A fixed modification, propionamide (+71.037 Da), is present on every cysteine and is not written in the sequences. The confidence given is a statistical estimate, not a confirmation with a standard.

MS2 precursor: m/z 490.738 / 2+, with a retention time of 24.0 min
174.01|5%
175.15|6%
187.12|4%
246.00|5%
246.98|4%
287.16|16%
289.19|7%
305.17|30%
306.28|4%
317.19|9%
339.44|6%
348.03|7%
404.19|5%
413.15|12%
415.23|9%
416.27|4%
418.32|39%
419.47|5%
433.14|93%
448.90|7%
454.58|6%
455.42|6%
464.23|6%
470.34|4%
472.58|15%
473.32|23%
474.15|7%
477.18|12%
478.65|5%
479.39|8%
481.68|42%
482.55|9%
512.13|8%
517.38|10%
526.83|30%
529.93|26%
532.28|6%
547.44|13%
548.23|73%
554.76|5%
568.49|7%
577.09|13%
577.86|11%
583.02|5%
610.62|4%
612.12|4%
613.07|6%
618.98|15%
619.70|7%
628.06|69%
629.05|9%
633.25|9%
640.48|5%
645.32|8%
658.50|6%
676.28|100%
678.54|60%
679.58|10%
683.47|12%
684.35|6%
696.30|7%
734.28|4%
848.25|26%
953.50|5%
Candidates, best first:
1. FVTTVQGDN (near certain, 99%)
Mods: none
Molecular formula: C42H65N11O16
Monoisotopic mass: 979.4611 Da
Share of listed intensity explained: 39%
Bonds covered: 6 of 8
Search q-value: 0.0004
Protein's organism: Eubacterium maltosivorans
Neutral mass: 979.461 Da
Annotation: 676.28 (b6) | 433.14 (y4) | 548.23 (b5) | 481.68 (prec-H2O++) | 305.17 (y3) | 848.25 (b8) | 633.25 (y6) | 348.03 (b3) | 532.28 (y5) | 734.28 (y7)

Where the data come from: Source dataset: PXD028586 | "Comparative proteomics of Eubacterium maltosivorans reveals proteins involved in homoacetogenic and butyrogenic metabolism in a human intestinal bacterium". The analysed material came from Eubacterium maltosivorans. Recorded for this sample: material: cells; time: late exponential phase. Digestion enzyme: trypsin. For these measurements the instrument was LTQ Orbitrap and fragmentation was done by CID. Low-resolution MS/MS; allow 0.5 m/z on fragment masses.